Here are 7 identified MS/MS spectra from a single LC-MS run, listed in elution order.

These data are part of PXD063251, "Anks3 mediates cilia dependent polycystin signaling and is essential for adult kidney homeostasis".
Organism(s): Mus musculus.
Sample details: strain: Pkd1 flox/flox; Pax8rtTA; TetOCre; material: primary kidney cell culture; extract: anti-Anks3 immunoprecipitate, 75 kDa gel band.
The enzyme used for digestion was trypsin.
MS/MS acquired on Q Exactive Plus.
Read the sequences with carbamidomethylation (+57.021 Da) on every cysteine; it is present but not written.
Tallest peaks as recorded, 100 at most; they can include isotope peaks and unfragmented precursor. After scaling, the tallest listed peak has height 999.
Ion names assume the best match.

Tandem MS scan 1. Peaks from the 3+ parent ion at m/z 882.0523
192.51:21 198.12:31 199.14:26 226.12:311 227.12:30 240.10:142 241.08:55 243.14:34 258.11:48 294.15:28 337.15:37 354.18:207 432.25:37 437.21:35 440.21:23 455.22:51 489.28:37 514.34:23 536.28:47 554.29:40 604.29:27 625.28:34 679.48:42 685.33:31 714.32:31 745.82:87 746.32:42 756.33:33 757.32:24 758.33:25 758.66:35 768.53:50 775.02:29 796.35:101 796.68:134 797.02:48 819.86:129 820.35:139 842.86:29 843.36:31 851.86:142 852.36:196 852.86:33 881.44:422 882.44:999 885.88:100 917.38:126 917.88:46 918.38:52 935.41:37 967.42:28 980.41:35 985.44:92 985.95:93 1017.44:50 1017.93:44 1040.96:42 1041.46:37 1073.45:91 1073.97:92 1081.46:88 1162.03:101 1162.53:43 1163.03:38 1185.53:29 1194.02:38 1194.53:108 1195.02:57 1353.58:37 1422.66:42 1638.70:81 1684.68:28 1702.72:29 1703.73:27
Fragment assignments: y2 (294.15), y5 (625.28), y6 (756.33), y8 (980.41), y12 (1353.58), y13++ (745.82), y15 (1702.72), y15++ (851.86), y16++ (917.38), y18++ (1017.44), y19++ (1081.46), y21++ (1194.02), y21+++ (796.35), b2 (258.11), y15-H2O (1684.68), y15-CH4SO++ (819.86), y15-H2O++ (842.86), y18-CH4SO++ (985.44), y21-CH4SO++ (1162.03), y21-NH3++ (1185.53), b2-H2O (240.10), b2-NH3 (241.08), b3-H2O (337.15), internal QPQ (354.18), internal PQQT (455.22), internal PQQTV (554.29), internal PQQTVM (685.33), y21+++ 13C (796.68), y21+++ 13C2 (797.02), y15-H2O++ 13C (843.36), y15++ 13C (852.36), y15++ 13C2 (852.86), y16++ 13C (917.88), y16++ 13C2 (918.38), y21-CH4SO++ 13C (1162.53), y21-CH4SO++ 13C2 (1163.03), y15 13C (1703.73)
Proposed peptides:
* EQPQQTVMPDHSQSASHMETTM(ox)K, probability 98%
Formula: C106H170N32O41S3
Monoisotopic mass: 2643.1363 Da
Error: -0.5 ppm
From protein: THO complex subunit 5 homolog (Thoc5, Q8BKT7)
Neutral mass: 2643.135 Da
Order not shown by the fragments: E1-Q2, P3-Q4, T6-V7, P9-D10, S12-A15, S16-H17, E19-T21, M22-K23

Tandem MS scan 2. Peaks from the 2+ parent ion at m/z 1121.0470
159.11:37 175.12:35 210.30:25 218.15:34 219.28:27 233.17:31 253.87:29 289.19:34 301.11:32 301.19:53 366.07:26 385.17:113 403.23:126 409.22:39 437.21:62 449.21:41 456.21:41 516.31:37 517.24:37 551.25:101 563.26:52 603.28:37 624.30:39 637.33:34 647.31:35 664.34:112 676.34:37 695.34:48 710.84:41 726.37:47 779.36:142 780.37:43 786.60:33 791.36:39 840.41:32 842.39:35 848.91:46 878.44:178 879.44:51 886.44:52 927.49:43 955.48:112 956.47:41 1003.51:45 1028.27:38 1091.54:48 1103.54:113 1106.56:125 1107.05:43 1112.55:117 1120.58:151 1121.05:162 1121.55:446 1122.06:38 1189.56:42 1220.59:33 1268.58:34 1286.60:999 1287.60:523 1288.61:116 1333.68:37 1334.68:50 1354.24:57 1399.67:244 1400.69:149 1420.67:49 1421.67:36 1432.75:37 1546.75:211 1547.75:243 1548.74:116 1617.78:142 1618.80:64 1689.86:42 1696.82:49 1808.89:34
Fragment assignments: y1 (175.12), y7 (886.44), y10 (1189.56), y11 (1286.60), y12 (1399.67), y13 (1546.75), y14 (1617.78), b6 (624.30), b7 (695.34), b8 (842.39), b9 (955.48), y11-H2O (1268.58), b15-H2O++ (779.36), a9 (927.49), prec-NH3++ (1112.55), prec++ (1121.05), internal PSEA (385.17), internal PSEAA (456.21), internal PSEAAF (603.28), y11 13C (1287.60), y11 13C2 (1288.61), y12 13C (1400.69), y13 13C (1547.75), y13 13C2 (1548.74)
Proposed peptides:
* (pyro)-QKPSEAAFLPSSEYGQYTVR, probability 90%
Formula: C101H149N25O33
Monoisotopic mass: 2240.0750 Da
Error: +2.0 ppm
From protein: WD repeat and coiled-coil-containing protein (Wdcp, Q6NV72)
Neutral mass: 2240.079 Da
Order not shown by the fragments: Q1-A6, S11-E13, Y14-V19

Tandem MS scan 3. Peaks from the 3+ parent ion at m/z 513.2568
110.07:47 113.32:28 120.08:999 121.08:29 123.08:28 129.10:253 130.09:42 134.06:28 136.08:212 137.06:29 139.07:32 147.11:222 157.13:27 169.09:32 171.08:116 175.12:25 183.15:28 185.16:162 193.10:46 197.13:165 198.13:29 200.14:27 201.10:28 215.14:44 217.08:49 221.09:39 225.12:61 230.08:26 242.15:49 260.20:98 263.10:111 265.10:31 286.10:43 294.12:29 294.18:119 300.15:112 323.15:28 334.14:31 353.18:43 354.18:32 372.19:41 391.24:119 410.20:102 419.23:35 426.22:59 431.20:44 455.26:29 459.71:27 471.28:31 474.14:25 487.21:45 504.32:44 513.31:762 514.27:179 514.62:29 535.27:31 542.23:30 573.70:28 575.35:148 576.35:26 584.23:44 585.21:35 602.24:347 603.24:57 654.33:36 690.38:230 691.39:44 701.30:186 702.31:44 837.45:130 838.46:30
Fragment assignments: y1 (147.11), y2 (260.20), y3 (391.24), y4 (504.32), y5 (575.35), y6 (690.38), y7 (837.45), y7++ (419.23), b3 (372.19), b4 (487.21), b5 (602.24), b6 (701.30), y1-H2O (129.10), y1-NH3 (130.09), b5-H2O (584.23), b5-NH3 (585.21), internal ND (230.08), internal FD (263.10), internal DAL (300.15), internal FDA (334.14), internal DALM (431.20), internal ENDD (474.14), imm F (120.08), imm F 13C (121.08), b5 13C (603.24), y6 13C (691.39), b6 13C (702.31), y7 13C (838.46)
Proposed peptides:
* KENDDVFDALMLK, probability 99%
Formula: C67H108N16O23S
Monoisotopic mass: 1536.7494 Da
Error: -0.5 ppm
From protein: Grainyhead-like protein 2 homolog (Grhl2, Q8K5C0)
Neutral mass: 1536.749 Da
Order not shown by the fragments: K1-N3

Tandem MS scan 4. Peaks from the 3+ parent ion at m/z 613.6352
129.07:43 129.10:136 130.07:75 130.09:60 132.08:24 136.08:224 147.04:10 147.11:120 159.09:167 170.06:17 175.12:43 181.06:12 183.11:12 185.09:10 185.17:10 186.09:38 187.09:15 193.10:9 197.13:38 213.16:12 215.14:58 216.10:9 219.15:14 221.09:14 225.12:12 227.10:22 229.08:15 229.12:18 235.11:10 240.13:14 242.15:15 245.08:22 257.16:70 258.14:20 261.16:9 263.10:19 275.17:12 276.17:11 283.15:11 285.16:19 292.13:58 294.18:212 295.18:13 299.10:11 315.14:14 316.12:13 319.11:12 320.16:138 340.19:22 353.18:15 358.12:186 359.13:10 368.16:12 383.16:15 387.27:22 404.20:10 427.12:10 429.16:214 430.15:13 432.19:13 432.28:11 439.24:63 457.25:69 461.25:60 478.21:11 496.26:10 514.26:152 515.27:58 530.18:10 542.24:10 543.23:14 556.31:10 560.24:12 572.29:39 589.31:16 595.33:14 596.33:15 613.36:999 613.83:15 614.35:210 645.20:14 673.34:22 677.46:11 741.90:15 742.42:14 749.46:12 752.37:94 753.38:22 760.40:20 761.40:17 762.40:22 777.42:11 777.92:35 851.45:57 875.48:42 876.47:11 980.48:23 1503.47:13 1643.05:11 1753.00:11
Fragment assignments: y1 (147.11), y2 (275.17), y3 (461.25), y4 (589.31), y5 (752.37), y6 (851.45), y7 (980.48), b2 (242.15), b5 (560.24), b6 (673.34), y1-H2O (129.10), y1-NH3 (130.09), y2-H2O (257.16), y2-NH3 (258.14), y4-NH3 (572.29), b2-NH3 (225.12), b5-CH4SO (496.26), b5-H2O (542.24), b5-NH3 (543.23), internal NM(ox)G (319.11), internal NM(ox)GL (432.19), internal YQW (478.21), imm Y (136.08), imm W (159.09)
Proposed peptides:
* IQNM(ox)GLWEVYQWQK, probability 99%
Formula: C85H123N21O23S
Monoisotopic mass: 1837.8821 Da
Error: +0.9 ppm
From protein: Protein mono-ADP-ribosyltransferase PARP12 (Parp12, Q8BZ20)
Neutral mass: 1837.884 Da
Order not shown by the fragments: I1-Q2, N3-G5

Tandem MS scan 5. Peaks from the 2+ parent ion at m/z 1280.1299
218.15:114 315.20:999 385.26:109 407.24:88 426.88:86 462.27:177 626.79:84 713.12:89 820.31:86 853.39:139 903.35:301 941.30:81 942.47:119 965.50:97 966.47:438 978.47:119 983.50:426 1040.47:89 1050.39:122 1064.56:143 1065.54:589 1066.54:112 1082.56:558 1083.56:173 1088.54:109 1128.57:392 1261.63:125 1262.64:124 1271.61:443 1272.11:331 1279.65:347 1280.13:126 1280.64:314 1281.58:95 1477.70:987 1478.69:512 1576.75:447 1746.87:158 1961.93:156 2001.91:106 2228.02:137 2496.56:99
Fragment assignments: y2 (218.15), y3 (315.20), y4 (462.27), y8 (978.47), y13 (1477.70), y14 (1576.75), y16 (1746.87), y17++ (942.47), b9 (983.50), b10 (1082.56), b9-NH3 (966.47), b10-NH3 (1065.54), b20-NH3 (2228.02), prec-NH3++ (1271.61), prec++ (1280.13), internal HGIV (407.24), b10 13C (1083.56), prec-NH3++ 13C (1272.11), prec++ 13C (1280.64), y13 13C (1478.69)
Proposed peptides:
* QFASLEHGIVPVTSDCQDLFPAK, probability 90%
Formula: C114H175N29O36S
Monoisotopic mass: 2558.2475 Da
Error: -0.9 ppm
From protein: THO complex subunit 5 homolog (Thoc5, Q8BKT7)
Neutral mass: 2558.245 Da
Order not shown by the fragments: Q1-E6, G8-I9, P11-D15, C16-L19, A22-K23

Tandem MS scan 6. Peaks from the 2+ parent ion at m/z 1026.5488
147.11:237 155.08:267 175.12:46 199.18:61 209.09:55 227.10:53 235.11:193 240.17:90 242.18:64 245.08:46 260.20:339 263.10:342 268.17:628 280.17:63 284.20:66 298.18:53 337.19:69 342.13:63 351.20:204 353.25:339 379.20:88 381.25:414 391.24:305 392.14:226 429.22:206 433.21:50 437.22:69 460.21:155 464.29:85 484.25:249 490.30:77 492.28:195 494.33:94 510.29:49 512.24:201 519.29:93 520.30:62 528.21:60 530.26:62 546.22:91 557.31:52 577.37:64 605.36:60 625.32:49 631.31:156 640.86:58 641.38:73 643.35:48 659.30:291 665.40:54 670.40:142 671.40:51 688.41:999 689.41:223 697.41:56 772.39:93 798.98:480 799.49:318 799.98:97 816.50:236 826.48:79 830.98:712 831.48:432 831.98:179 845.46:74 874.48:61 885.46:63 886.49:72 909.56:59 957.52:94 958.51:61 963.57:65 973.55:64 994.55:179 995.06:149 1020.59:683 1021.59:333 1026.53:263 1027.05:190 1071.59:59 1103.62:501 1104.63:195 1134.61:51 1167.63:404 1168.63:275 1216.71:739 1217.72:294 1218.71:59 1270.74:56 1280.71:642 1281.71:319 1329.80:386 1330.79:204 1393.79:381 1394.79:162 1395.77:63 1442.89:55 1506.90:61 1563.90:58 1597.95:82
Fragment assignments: y1 (147.11), y2 (260.20), y3 (391.24), y4 (490.30), y6 (688.41), y7 (816.50), y8 (963.57), y9 (1020.59), y10 (1167.63), y11 (1280.71), y11++ (640.86), y12 (1393.79), y12++ (697.41), y14 (1563.90), y15++ (830.98), b2 (263.10), b3 (392.14), b5 (546.22), b6 (659.30), b7 (772.39), b8 (885.46), y2-H2O (242.18), y6-H2O (670.40), y10-CH4SO (1103.62), y11-CH4SO (1216.71), y12-CH4SO (1329.80), y12-CH4SO++ (665.40), y15-CH4SO++ (798.98), y16-H2O++ (886.49), b5-H2O (528.21), a2 (235.11), a6 (631.31), prec-CH4SO++ (994.55), internal PG (155.08), internal EP-H2O (209.09), internal EP (227.10), internal DE (245.08), internal PGL (268.17), internal PTV-H2O (280.17), internal GLI (284.20), internal PTV (298.18), internal DEP (342.13), internal PGLI (381.25), internal PTVM (429.22), internal PGLIL (494.33), y6-H2O 13C (671.40), y6 13C (689.41), y15-CH4SO++ 13C (799.49), y15-CH4SO++ 13C2 (799.98), y15++ 13C (831.48), y15++ 13C2 (831.98), prec-CH4SO++ 13C (995.06), y9 13C (1021.59), y10-CH4SO 13C (1104.63), y10 13C (1168.63), y11-CH4SO 13C (1217.72), y11-CH4SO 13C2 (1218.71), y11 13C (1281.71), y12-CH4SO 13C (1330.79), y12 13C (1394.79)
Proposed peptides:
* FDEPGLILM(ox)GFKPTVMLK, probability 99%
Formula: C96H154N20O25S2
Monoisotopic mass: 2051.0835 Da
Error: -0.2 ppm
From protein: X-ray repair cross-complementing protein 6 (Xrcc6, P23475)
Neutral mass: 2051.083 Da
Order not shown by the fragments: F1-D2, P13-T14

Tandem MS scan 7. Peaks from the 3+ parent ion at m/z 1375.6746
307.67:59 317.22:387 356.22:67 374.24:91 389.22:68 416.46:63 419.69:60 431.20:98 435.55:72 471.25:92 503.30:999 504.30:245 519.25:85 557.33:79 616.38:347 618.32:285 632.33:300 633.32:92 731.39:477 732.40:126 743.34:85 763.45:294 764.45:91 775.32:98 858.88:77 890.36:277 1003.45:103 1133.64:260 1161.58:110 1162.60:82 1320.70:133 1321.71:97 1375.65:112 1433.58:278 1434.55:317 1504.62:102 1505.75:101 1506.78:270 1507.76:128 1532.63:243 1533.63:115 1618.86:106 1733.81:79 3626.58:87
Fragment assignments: y3 (317.22), y5 (616.38), y6 (763.45), y9 (1133.64), y13 (1618.86), b3 (374.24), b5 (632.33), b6 (731.39), b10 (1161.58), b15 (1733.81), internal IIE (356.22), internal QIF (389.22), internal IEEV (471.25), b6 13C (732.40), y6 13C (764.45)
Proposed peptides:
* FIIEEVPGEFTQDDLAEDDVMLLDAWEQIFIWIGK, probability 90%
Formula: C192H282N40O59S
Monoisotopic mass: 4124.0017 Da
Error: +0.1 ppm
From protein: Scinderin (Scin, Q60604)
Neutral mass: 4124.002 Da
Order not shown by the fragments: F1-I3, P7-F10, T11-L15, A16-L22, L23-W26, E27-I29, I31-W32, I33-K35